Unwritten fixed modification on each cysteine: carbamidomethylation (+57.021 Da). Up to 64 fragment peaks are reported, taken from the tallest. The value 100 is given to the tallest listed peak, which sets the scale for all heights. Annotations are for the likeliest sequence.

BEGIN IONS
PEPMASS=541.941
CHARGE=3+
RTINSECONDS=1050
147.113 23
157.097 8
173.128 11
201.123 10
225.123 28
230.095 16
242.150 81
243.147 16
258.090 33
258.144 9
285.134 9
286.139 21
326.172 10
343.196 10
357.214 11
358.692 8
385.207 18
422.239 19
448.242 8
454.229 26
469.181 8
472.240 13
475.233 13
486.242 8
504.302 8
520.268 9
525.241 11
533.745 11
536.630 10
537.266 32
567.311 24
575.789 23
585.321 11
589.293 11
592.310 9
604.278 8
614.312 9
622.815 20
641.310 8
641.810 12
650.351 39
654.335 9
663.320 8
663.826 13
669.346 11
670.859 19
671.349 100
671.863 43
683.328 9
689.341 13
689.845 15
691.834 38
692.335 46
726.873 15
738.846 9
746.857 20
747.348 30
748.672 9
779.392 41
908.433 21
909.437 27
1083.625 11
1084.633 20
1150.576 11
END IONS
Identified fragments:
| m/z | ion |
|---|---|
| 147.113 | y1 +K |
| 422.239 | y3 +FQ |
| 537.266 | y4 +D |
| 650.351 | y5 +L |
| 779.392 | y6 +E |
| 908.433 | y7 +E |
| 1150.576 | y8 +K(gg) |
| 575.789 | y8²⁺ |
| 641.310 | y9²⁺ +M |
| 691.834 | y10²⁺ +T |
| 242.150 | b2 +LQ |
| 343.196 | b3 +T |
| 358.692 | b5²⁺ +MK(gg) |
| 258.144 | y2-NH3 |
| 746.857 | y11-H2O²⁺ |
| 747.348 | y11-NH3²⁺ |
| 225.123 | b2-NH3 |
| 326.172 | b3-NH3 |
| 475.233 | internal TMK(gg) |
| 604.278 | internal TMK(gg)E |
| 614.312 | internal K(gg)EEL |
| 641.810 | y9²⁺ iso1 |
| 692.335 | y10²⁺ iso1 |
Candidate: LQTMK(gg)EELDFQK [confident, 99%]
Mods: a diglycine remnant of ubiquitin on K5
Molecular formula: C70H114N18O24S
Calculated monoisotopic mass: 1622.7974 Da
Share of listed intensity explained: 45%
Cleavages seen: 9 of 11
Source protein: Prelamin-A/C (LMNA, P02545)

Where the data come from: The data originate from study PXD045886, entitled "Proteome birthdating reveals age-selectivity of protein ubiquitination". Species sampled: Homo sapiens. The protein sample was treated with trypsin for digestion. These are HCD spectra acquired on Orbitrap Fusion Lumos.